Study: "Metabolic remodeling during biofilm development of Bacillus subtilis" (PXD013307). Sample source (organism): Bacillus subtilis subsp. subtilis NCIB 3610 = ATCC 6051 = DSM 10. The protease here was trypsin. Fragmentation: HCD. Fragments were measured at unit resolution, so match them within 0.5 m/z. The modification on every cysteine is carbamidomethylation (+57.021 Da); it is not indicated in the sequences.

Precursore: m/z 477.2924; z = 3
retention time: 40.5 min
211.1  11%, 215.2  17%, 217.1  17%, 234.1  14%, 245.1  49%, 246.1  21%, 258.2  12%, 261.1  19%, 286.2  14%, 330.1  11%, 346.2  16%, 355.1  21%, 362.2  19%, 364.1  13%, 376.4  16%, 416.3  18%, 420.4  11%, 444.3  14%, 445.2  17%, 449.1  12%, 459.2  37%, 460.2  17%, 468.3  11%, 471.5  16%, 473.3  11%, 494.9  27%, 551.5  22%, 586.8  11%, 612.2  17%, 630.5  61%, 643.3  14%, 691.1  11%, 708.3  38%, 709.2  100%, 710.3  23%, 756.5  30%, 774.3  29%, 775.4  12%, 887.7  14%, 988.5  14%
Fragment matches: none made
Best candidate: unidentified
Neutral mass: 1428.855 Da